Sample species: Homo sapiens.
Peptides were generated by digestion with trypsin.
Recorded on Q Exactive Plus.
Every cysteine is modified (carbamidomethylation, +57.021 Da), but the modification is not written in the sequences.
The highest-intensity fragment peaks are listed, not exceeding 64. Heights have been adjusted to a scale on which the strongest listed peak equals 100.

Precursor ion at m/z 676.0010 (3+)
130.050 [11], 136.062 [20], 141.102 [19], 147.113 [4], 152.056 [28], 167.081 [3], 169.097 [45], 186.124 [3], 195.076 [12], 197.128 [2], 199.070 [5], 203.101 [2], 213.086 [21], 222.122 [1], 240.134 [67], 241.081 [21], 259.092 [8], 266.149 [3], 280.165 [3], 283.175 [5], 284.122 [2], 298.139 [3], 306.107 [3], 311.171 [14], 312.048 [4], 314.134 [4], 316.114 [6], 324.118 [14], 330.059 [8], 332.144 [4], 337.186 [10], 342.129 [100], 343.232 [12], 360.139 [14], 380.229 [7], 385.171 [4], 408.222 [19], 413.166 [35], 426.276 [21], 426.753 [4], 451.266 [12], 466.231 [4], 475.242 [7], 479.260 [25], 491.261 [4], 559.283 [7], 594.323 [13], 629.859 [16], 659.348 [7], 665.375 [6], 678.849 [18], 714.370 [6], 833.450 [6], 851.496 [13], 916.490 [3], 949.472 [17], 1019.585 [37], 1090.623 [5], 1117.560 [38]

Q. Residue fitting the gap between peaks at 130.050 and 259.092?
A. The gap amounts to 129.042; the matching residue is glutamate (E) at residue mass 129.043.

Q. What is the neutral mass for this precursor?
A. 2024.981 Da, calculated as (m/z − 1.00728) × 3.

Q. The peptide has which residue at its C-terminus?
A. The residue is lysine (K).

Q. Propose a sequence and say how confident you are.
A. (ac)-SETAPAAPAAPAPAEKT(ph)PVK
Confidence: almost certain, 99%

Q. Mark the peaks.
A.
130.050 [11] b1, 136.062 [20] none, 141.102 [19] internal-AP-CO, 147.113 [4] y1, 152.056 [28] none, 167.081 [3] none, 169.097 [45] internal-AP, 186.124 [3] none, 195.076 [12] none, 197.128 [2] internal-PV, 199.070 [5] none, 203.101 [2] none, 213.086 [21] none, 222.122 [1] none, 240.134 [67] internal-APA, 241.081 [21] b2-H2O, 259.092 [8] b2, 266.149 [3] internal-PAP, 280.165 [3] none, 283.175 [5] none, 284.122 [2] none, 298.139 [3] internal-PAE, 306.107 [3] none, 311.171 [14] internal-APAA, 312.048 [4] none, 314.134 [4] none, 316.114 [6] none, 324.118 [14] none, 330.059 [8] none, 332.144 [4] a3, 337.186 [10] internal-PAAP, 342.129 [100] b3-H2O, 343.232 [12] y3, 360.139 [14] b3, 380.229 [7] none, 385.171 [4] none, 408.222 [19] internal-PAAPA, 413.166 [35] b4-H2O, 426.276 [21] y4-H3PO4, 426.753 [4] none, 451.266 [12] none, 466.231 [4] y8-H2O²⁺, 475.242 [7] y8²⁺, 479.260 [25] internal-PAAPAA, 491.261 [4] none, 559.283 [7] y10²⁺, 594.323 [13] internal-PAPAEK, 629.859 [16] y13-H3PO4²⁺, 659.348 [7] none, 665.375 [6] y14-H3PO4²⁺, 678.849 [18] y13²⁺, 714.370 [6] y14²⁺, 833.450 [6] none, 851.496 [13] y8-H3PO4, 916.490 [3] none, 949.472 [17] y8, 1019.585 [37] y10-H3PO4, 1090.623 [5] y11-H3PO4, 1117.560 [38] y10

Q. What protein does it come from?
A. Histone H1.4 (H1-4, P10412), residues 2 to 21.

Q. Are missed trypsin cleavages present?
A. 1: after K16.

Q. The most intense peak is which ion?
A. m/z 342.129 is b3-H2O: the first 3 residues (SET), charge 1+ after loss of water.